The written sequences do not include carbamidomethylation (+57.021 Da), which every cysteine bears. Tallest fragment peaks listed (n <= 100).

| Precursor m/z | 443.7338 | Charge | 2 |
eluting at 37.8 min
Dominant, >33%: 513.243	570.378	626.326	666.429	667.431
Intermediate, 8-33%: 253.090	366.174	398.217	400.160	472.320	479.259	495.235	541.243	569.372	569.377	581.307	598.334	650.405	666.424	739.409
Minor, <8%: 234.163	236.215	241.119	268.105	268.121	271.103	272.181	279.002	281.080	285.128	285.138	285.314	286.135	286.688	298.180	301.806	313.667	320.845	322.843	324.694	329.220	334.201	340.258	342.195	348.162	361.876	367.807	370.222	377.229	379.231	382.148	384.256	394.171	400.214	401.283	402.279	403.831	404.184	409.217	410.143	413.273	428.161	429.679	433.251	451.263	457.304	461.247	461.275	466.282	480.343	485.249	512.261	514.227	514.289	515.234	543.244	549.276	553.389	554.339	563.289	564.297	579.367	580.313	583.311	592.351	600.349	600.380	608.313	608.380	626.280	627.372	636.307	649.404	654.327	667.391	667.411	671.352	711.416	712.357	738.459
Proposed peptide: LFHDLLE (prob. 70%); else anything else (prob. 30%)
Observed mass: 885.453 Da
Fragment matches: {"b3": 398.217, "b4": 513.243, "b5": 626.326, "b5++": 313.667, "b6": 739.409, "b4-H2O": 495.235, "b5-H2O": 608.313, "a3": 370.222, "a4": 485.249, "a5": 598.334, "a6": 711.416, "int(HDL)": 366.174, "int(FHD)": 400.160, "int(HDLL)": 479.259}

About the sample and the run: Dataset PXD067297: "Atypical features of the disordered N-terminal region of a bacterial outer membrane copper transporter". The sample material stems from Caulobacter vibrioides NA1000. Sample details: strain: NA1000; medium: PYE. Proteolytic enzyme: trypsin. What were the spectra measured on? timsTOF Pro.